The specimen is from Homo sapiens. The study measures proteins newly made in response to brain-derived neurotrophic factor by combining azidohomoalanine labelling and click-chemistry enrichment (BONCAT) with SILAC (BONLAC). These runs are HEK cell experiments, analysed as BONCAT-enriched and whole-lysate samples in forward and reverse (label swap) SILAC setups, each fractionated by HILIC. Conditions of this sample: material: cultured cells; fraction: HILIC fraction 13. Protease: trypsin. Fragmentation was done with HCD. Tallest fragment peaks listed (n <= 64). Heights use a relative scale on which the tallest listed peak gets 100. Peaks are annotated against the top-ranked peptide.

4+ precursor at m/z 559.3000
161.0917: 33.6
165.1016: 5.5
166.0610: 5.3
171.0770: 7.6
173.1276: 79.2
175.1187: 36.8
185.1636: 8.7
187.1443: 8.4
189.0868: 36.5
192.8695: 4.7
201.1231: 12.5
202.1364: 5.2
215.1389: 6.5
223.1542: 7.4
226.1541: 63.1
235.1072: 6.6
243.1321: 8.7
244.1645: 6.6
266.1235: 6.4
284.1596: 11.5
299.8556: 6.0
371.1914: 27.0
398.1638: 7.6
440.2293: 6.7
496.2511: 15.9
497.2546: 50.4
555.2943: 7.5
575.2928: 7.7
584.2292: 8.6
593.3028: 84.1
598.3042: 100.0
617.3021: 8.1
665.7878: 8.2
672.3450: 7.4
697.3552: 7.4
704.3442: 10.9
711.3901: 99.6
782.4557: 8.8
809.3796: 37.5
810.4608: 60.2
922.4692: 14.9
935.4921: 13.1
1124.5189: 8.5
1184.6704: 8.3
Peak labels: [(161.0917, "a2"), (171.0770, "b2-18"), (173.1276, "internal SI-28"), (175.1187, "y1"), (187.1443, "internal IT-28"), (189.0868, "b2"), (201.1231, "internal SI"), (215.1389, "internal IT"), (226.1541, "internal PK"), (243.1321, "internal EI"), (266.1235, "internal QH"), (284.1596, "b3-18"), (371.1914, "b4-18"), (497.2546, "y4"), (598.3042, "y5"), (704.3442, "b14-17^2+"), (711.3901, "y6"), (810.4608, "y7")]
Proposed peptide: TSISIPKPGQ[+0.9840]DGEIVITGQHR [85%]; or TSISIPKPGQDGEIVITGQHR picked at isotope +1 [5%]
Either deamidation, or the instrument picked a heavier isotope.
Modified residues: deamidation on Q10; Chemical formula: C96H160N28O33; Monoisotopic mass: 2233.1703 Da; Precursor error: +0.3 ppm; Organism: Homo sapiens; Neutral mass: 2233.171 Da; Stretches of unproven order: T1-S2, I3-I14, G18-H20